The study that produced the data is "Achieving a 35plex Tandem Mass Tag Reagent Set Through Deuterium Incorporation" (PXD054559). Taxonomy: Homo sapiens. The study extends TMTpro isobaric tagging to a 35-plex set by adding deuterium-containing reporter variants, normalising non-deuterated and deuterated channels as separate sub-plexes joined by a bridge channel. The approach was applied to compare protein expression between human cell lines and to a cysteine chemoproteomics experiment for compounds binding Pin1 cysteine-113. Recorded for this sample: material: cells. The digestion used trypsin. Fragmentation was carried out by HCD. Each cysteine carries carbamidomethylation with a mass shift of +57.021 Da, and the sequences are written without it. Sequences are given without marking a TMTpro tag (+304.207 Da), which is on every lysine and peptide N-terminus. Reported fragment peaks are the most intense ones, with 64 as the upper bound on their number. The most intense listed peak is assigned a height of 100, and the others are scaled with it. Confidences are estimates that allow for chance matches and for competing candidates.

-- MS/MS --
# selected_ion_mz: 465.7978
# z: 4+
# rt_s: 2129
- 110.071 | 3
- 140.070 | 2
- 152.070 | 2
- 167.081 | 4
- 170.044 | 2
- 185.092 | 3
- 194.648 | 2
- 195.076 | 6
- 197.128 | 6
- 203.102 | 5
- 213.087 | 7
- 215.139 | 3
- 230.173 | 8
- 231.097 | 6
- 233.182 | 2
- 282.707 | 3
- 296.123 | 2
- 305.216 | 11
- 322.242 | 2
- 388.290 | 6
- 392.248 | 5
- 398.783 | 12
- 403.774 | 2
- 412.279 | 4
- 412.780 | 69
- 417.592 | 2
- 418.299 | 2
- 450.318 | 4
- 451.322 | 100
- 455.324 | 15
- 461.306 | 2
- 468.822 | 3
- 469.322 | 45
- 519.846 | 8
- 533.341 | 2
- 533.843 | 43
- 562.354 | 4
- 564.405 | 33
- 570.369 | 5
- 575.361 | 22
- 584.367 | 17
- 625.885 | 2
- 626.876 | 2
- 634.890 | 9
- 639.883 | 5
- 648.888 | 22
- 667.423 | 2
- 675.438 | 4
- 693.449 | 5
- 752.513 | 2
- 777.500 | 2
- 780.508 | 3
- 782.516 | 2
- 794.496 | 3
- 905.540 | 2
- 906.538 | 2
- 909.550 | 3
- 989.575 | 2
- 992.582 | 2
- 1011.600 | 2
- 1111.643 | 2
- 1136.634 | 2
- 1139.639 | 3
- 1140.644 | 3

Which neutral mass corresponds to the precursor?
1859.162 Da, found by subtracting 1.00728 from the m/z and multiplying the difference by 4.

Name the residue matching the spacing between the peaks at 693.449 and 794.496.
The separation is 101.047, consistent with threonine (T) at residue mass 101.048.

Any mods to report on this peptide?
None to report.

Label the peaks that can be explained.
y(1) 451.322; y(2) 564.405; y(2)²⁺ 282.707; y(3) 693.449; y(4) 794.496; b(1) 392.248; b(2)²⁺ 412.780; b(3)²⁺ 469.322; b(4)²⁺ 533.843; b(5)²⁺ 584.367; b(6)²⁺ 648.888; y(3)-H2O 675.438; b(2)-H2O²⁺ 403.774; b(5)-H2O²⁺ 575.361; b(6)-H2O²⁺ 639.883; int. ET-CO 203.102; int. ET-H2O 213.087; int. ET 231.097; cleaved tag 305.216

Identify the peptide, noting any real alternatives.
SKIETEIK
How sure: 0.99

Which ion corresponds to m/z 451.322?
m/z 451.322 represents y(1), namely the last residue (K), charge 1+.